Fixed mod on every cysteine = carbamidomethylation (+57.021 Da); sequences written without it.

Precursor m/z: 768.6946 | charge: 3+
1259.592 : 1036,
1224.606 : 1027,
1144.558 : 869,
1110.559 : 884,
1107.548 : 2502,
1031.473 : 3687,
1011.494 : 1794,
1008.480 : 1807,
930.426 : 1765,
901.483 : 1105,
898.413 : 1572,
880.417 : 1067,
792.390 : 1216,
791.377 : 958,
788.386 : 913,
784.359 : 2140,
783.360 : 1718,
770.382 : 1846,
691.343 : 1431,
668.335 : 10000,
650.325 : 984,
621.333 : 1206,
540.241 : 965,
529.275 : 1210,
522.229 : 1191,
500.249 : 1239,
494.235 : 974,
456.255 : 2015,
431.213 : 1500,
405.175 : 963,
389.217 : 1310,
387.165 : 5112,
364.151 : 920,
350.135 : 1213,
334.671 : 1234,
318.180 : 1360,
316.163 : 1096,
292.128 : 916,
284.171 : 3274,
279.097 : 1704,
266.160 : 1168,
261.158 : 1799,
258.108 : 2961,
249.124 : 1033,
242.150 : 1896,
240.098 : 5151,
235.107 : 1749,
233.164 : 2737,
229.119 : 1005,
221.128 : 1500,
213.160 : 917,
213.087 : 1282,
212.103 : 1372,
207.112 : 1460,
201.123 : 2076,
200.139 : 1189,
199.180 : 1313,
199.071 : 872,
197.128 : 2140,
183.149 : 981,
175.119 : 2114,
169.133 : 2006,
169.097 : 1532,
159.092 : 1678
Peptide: EQFLQYVHDITFDPDTAHK
Match probability: 90%
Runners-up: none
PTMs: none | Formula: C105H150N26O33 | Mass error: -10.4 ppm | Matched intensity: 43% | Backbone bonds with an ion: 10 of 18 | From protein: Tripartite motif-containing protein 16-like protein (TRIM16L, Q309B1) | Species: Homo sapiens
Identified fragments: [(240.10, "b(2)-18"), (258.11, "b(2)"), (266.16, "y(2)-18"), (284.17, "y(2)"), (334.67, "y(6)(2+)"), (364.15, "int. TFD"), (387.17, "b(3)-18"), (389.22, "int. QFL"), (405.18, "b(3)"), (456.26, "y(4)"), (500.25, "b(4)-18"), (522.23, "int. PDTAH"), (650.33, "y(6)-18"), (668.34, "y(6)"), (783.36, "y(7)"), (791.38, "b(6)-18"), (930.43, "y(8)"), (1031.47, "y(9)"), (1144.56, "y(10)"), (1259.59, "y(11)")]

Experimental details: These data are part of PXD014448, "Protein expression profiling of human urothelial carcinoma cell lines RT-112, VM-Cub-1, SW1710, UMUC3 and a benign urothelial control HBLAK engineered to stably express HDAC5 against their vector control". Derived from Homo sapiens. The protease used was trypsin. Mass spectrometer Q Exactive, fragmentation HCD.